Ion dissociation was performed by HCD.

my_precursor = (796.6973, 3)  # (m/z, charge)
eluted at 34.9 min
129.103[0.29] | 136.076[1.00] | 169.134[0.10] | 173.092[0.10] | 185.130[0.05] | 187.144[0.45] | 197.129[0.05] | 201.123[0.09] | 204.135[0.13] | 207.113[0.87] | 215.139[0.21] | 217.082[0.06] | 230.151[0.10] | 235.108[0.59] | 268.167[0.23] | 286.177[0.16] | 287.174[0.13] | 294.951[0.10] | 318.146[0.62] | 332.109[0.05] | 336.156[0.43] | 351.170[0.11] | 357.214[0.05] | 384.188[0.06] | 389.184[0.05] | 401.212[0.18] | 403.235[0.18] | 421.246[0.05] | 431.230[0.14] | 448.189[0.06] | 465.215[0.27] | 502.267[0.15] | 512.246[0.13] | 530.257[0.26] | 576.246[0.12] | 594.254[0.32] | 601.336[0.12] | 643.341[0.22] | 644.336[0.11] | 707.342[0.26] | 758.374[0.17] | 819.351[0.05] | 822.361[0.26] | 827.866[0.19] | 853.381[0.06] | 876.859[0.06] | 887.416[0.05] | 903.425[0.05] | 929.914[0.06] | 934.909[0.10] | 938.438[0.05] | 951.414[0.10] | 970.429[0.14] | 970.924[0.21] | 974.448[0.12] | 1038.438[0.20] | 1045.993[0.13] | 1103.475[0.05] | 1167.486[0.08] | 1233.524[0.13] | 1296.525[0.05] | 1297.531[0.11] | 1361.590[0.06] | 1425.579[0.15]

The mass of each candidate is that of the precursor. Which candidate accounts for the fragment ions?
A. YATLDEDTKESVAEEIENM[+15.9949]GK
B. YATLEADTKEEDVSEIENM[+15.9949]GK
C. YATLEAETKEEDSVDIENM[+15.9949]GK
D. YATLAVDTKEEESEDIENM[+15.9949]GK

D; YATLAVDTKEEESEDIENM[+15.9949]GK. Matched ions (b and y): 8 for A, 8 for B, 9 for C and 16 for D.

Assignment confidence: 99%
Annotated peaks:
129.103 y1-H2O
136.076 imm(Y)
173.092 internal-AT
185.130 internal-LA
187.144 internal-TL-CO
197.129 internal-TL-H2O
204.135 y2
207.113 a2
215.139 internal-TL
217.082 internal-DT
230.151 internal-TK
235.108 b2
268.167 internal-ATL-H2O
286.177 internal-ATL
287.174 y3-CH4SO
318.146 b3-H2O
332.109 internal-SED
336.156 b3
351.170 y3
357.214 internal-ATLA
401.212 y4-CH4SO
431.230 b4-H2O
448.189 y4-NH3
465.215 y4
502.267 b5-H2O
530.257 y5-CH4SO
576.246 y5-H2O
594.254 y5
601.336 b6-H2O
643.341 y6-CH4SO
707.342 y6
758.374 y7-CH4SO
819.351 y14-NH3(2+)
822.361 y7
827.866 y14(2+)
876.859 y15-NH3(2+)
887.416 y8-CH4SO
934.909 y16(2+)
951.414 y8
970.429 y17(2+)
970.924 y17(2+) isotope
974.448 y9-CH4SO
1038.438 y9
1167.486 y10
1296.525 y11
1425.579 y12